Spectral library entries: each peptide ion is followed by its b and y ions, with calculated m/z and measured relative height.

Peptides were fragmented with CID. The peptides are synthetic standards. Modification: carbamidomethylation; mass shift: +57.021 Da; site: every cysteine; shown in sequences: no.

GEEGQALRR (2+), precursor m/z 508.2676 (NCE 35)
175.119 314 y_1,
187.071 42 b_2,
258.174 12 y_4^2+,
316.114 16 b_3,
322.204 12 y_5^2+,
331.220 28 y_2,
350.714 736 y_6^2+,
373.135 27 b_4,
415.236 999 y_7^2+,
421.212 25 b_8^2+,
444.304 124 y_3,
479.757 30 y_8^2+,
515.341 14 y_4,
572.231 47 b_6,
643.400 36 y_5,
685.315 20 b_7,
700.421 92 y_6,
829.464 43 y_7,
841.416 320 b_8

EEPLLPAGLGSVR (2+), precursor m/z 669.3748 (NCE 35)
259.092 11 b_2,
274.187 3 y_2,
330.195 1 y_7^2+,
356.145 6 b_3,
361.219 6 y_3,
378.722 4 y_8^2+,
418.241 35 y_4,
435.264 35 y_9^2+,
469.229 19 b_4,
531.325 9 y_5,
540.332 683 y_11^2+,
582.313 291 b_5,
588.346 20 y_6,
604.854 3 y_12^2+,
659.383 14 y_7,
679.366 2 b_6,
750.403 7 b_7,
756.436 999 y_8,
807.425 3 b_8,
869.520 74 y_9,
920.509 12 b_9,
977.530 5 b_10,
982.604 8 y_10,
1064.562 2 b_11,
1079.657 62 y_11,
1163.631 3 b_12,
1208.700 1 y_12

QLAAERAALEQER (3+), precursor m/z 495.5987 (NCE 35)
175.119 38 y_1,
216.614 8 y_3^2+,
242.150 42 b_2,
281.135 21 y_4^2+,
304.162 43 y_2,
313.187 16 b_3,
335.188 4 b_6^2+,
337.677 145 y_5^2+,
373.196 24 y_6^2+,
384.224 13 b_4,
406.225 20 b_8^2+,
432.220 167 y_3,
462.767 18 b_9^2+,
486.765 292 y_8^2+,
513.267 3 b_5,
527.288 11 b_10^2+,
551.286 370 y_9^2+,
561.263 260 y_4,
586.805 228 y_10^2+,
591.317 13 b_11^2+,
622.323 999 y_11^2+,
655.839 12 b_12^2+,
669.368 12 b_6,
674.347 261 y_5,
678.865 26 y_12^2+,
740.405 4 b_7,
745.384 40 y_6,
811.442 2 b_8,
816.421 23 y_7,
924.526 1 b_9,
972.522 1 y_8

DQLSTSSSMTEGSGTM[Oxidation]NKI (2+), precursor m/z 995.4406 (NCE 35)
357.177 136 b_3,
374.240 55 y_3,
444.209 86 b_4,
521.275 109 y_4,
527.248 86 y_10^2+,
545.257 23 b_5,
592.768 5 y_11^2+,
622.323 119 y_5,
632.289 81 b_6,
679.344 455 y_6,
719.321 59 b_7,
723.316 29 y_14^2+,
766.376 258 y_7,
773.840 22 y_15^2+,
806.353 123 b_8,
817.356 132 y_16^2+,
823.398 999 y_8,
873.898 381 y_17^2+,
929.893 169 b_18^2+,
937.393 310 b_9,
952.440 518 y_9

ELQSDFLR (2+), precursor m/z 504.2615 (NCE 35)
175.119 203 y_1,
243.134 49 b_2,
275.653 1 y_4^2+,
288.203 263 y_2,
319.169 1 y_5^2+,
371.193 45 b_3,
383.198 315 y_6^2+,
435.271 371 y_3,
458.225 12 b_4,
550.298 282 y_4,
573.251 15 b_5,
637.330 999 y_5,
720.320 7 b_6,
765.389 238 y_6,
833.404 28 b_7,
878.473 2 y_7

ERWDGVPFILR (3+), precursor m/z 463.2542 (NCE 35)
175.119 4 y_1,
201.147 1 y_3^2+,
274.681 1 y_4^2+,
286.151 2 b_2,
288.203 7 y_2,
294.132 1 b_4^2+,
322.643 4 b_5^2+,
323.208 999 y_5^2+,
372.177 232 b_6^2+,
372.742 232 y_6^2+,
401.253 32 y_7^2+,
401.287 32 y_3,
420.704 16 b_7^2+,
472.230 6 b_3,
494.238 5 b_8^2+,
548.355 26 y_4,
550.780 6 b_9^2+,
587.257 9 b_4,
607.322 3 b_10^2+,
644.279 34 b_5,
645.408 240 y_5,
743.347 320 b_6,
744.477 120 y_6,
801.498 1 y_7,
840.400 1 b_7,
916.525 1 y_8,
987.468 1 b_8,
1100.552 1 b_9

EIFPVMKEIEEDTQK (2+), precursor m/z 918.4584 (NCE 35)
275.171 13 y_2,
376.219 184 y_3,
390.202 17 b_3,
423.233 4 b_7^2+,
487.255 15 b_4,
491.246 98 y_4,
496.233 4 y_8^2+,
544.296 7 b_9^2+,
560.280 17 y_9^2+,
586.324 42 b_5,
620.289 131 y_5,
625.800 59 y_10^2+,
673.339 10 b_11^2+,
675.334 32 y_11^2+,
717.364 56 b_6,
723.861 999 y_12^2+,
749.331 126 y_6,
781.376 26 b_13^2+,
797.395 638 y_13^2+,
845.406 76 b_14^2+,
845.459 76 b_7,
862.415 184 y_7,
974.502 107 b_8,
991.458 218 y_8,
1087.586 80 b_9,
1119.553 225 y_9,
1216.628 93 b_10,
1250.593 209 y_10,
1345.671 49 b_11,
1349.662 57 y_11,
1446.714 287 y_12,
1460.698 139 b_12,
1561.745 19 b_13,
1593.783 41 y_13,
1689.804 35 b_14,
1706.867 1 y_14

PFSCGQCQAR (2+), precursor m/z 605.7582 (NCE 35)
175.119 66 y_1,
245.128 209 b_2,
246.156 86 y_2,
332.160 135 b_3,
360.166 10 y_6^2+,
374.215 86 y_3,
440.182 52 y_7^2+,
483.698 105 y_8^2+,
492.191 142 b_4,
534.245 257 y_4,
549.213 102 b_5,
662.304 102 y_5,
677.271 73 b_6,
719.325 496 y_6,
837.302 52 b_7,
879.356 248 y_7,
965.360 42 b_8,
966.388 999 y_8,
1036.397 87 b_9,
1113.456 88 y_9

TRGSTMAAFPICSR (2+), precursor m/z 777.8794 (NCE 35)
258.156 198 b_2,
262.151 77 y_2,
315.178 97 b_3,
353.171 39 b_7^2+,
402.210 62 b_4,
422.182 221 y_3,
461.234 74 y_8^2+,
462.224 138 b_9^2+,
503.257 167 b_5,
535.266 127 y_4,
567.292 42 b_11^2+,
577.278 102 y_10^2+,
620.794 102 y_11^2+,
632.318 999 y_5,
634.298 148 b_6,
647.308 285 b_12^2+,
649.305 211 y_12^2+,
705.335 367 b_7,
727.356 180 y_13^2+,
779.387 14 y_6,
850.424 447 y_7,
921.461 482 y_8,
923.440 892 b_9,
1020.493 43 b_10,
1052.502 319 y_9,
1133.577 297 b_11,
1153.549 177 y_10,
1240.581 102 y_11,
1293.608 82 b_12,
1297.603 864 y_12,
1380.640 120 b_13

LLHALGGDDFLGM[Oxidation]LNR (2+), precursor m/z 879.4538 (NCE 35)
289.162 33 y_2,
364.234 187 b_3,
389.216 32 b_8^2+,
402.246 23 y_3,
435.271 314 b_4,
491.245 86 y_8^2+,
520.264 97 b_10^2+,
548.355 399 b_5,
549.281 64 y_4,
577.269 51 y_10^2+,
605.317 230 b_12^2+,
605.377 230 b_6,
605.780 230 y_11^2+,
606.303 197 y_5,
662.322 72 y_12^2+,
662.398 72 b_7,
697.840 51 y_13^2+,
719.387 96 y_6,
735.376 93 b_14^2+,
766.370 822 y_14^2+,
777.425 158 b_8,
792.398 82 b_15^2+,
822.912 243 y_15^2+,
866.455 203 y_7,
892.452 157 b_9,
981.482 199 y_8,
1039.521 87 b_10,
1096.509 175 y_9,
1152.605 245 b_11,
1153.531 417 y_10,
1209.626 59 b_12,
1210.552 999 y_11,
1323.636 424 y_12,
1356.662 101 b_13,
1394.673 239 y_13,
1469.746 53 b_14,
1583.789 27 b_15

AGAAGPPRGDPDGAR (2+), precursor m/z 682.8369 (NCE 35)
200.103 1 b_3,
246.156 1 y_2,
271.140 2 b_4,
303.178 305 y_3,
328.162 2 b_5,
344.156 1 y_7^2+,
368.198 1 b_9^2+,
418.204 3 y_4,
422.207 1 y_8^2+,
425.214 1 b_6,
474.238 2 b_11^2+,
515.257 868 y_5,
519.260 9 y_10^2+,
522.267 2 b_7,
531.752 1 b_12^2+,
547.771 7 y_11^2+,
560.263 5 b_13^2+,
583.289 7 y_12^2+,
595.781 2 b_14^2+,
618.808 10 y_13^2+,
630.284 8 y_6,
647.318 4 y_14^2+,
678.368 1 b_8,
687.306 1 y_7,
735.390 3 b_9,
843.407 2 y_8,
850.417 999 b_10,
940.460 1 y_9,
947.469 2 b_11,
1037.512 1 y_10,
1062.496 266 b_12,
1094.534 1 y_11,
1119.518 4 b_13,
1165.571 1 y_12,
1190.555 15 b_14,
1236.608 1 y_13

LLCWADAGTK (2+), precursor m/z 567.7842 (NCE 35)
227.175 124 b_2,
246.127 1 y_5^2+,
248.160 9 y_2,
281.645 1 y_6^2+,
305.182 32 y_3,
376.219 198 y_4,
387.206 236 b_3,
454.700 999 y_8^2+,
491.246 93 y_5,
511.242 89 y_9^2+,
562.283 26 y_6,
573.285 16 b_4,
644.323 43 b_5,
748.362 464 y_7,
759.349 52 b_6,
830.387 19 b_7,
887.408 8 b_8,
908.393 673 y_8,
988.456 14 b_9,
1021.477 22 y_9

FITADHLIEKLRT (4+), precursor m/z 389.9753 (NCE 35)
120.066 95 y_1,
138.587 1 y_2^2+,
173.120 24 y_4^3+,
195.129 7 y_3^2+,
216.134 3 y_5^3+,
259.176 14 y_4^2+,
261.160 102 b_2,
276.167 8 y_2,
291.524 1 y_7^3+,
323.698 5 y_5^2+,
343.169 4 b_6^2+,
362.207 10 b_3,
380.240 9 y_6^2+,
389.251 3 y_3,
399.711 104 b_7^2+,
432.914 575 y_11^3+,
433.245 999 b_4,
436.782 64 y_7^2+,
470.609 377 y_12^3+,
479.945 10 b_12^3+,
505.311 67 y_8^2+,
517.346 12 y_4,
548.271 5 b_5,
562.825 178 y_9^2+,
598.343 73 y_10^2+,
641.364 1 b_11^2+,
646.388 15 y_5,
648.867 28 y_11^2+,
685.330 2 b_6,
705.409 1 y_12^2+,
719.414 1 b_12^2+,
759.472 4 y_6,
798.414 1 b_7,
872.556 2 y_7,
911.499 1 b_8,
1040.541 1 b_9